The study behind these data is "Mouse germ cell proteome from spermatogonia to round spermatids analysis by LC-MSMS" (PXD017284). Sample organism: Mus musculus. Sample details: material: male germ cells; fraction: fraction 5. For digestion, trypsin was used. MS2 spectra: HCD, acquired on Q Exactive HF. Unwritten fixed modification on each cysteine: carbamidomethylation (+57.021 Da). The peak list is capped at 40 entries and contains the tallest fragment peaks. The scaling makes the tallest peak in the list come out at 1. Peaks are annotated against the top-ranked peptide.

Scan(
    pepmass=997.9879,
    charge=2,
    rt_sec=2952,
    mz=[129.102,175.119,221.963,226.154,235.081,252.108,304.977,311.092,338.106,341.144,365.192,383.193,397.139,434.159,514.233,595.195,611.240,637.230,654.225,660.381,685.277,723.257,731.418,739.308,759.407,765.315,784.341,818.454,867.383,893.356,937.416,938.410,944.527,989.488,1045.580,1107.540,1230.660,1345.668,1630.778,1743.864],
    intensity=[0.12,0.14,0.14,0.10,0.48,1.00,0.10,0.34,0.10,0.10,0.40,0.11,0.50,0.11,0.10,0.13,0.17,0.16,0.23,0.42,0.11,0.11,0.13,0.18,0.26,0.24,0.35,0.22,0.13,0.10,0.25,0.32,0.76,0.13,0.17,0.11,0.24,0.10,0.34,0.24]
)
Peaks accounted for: 175.119 (y1), 660.381 (y5), 731.418 (y6), 818.454 (y7), 1045.580 (y9), 1230.660 (y11), 1345.668 (y12), 1630.778 (y15), 1743.864 (y16), 252.108 (b2), 365.192 (b3), 765.315 (b7), 235.081 (b2-NH3), 989.488 (p-NH3^2)
Suggested sequence: NHLGNNDGQNLSAPLQFR (99%)
Mods: none; Molecular formula: C84H131N29O28; Precursor error: -5.3 ppm; Backbone bonds with an ion: 9 of 17; Species: Mus musculus; Measured neutral mass: 1993.961 Da; Termini: one end was not made by the enzyme; Stretches of unproven order: N1-H2, G4-N6, G8-Q9, N10-L11, P14-F17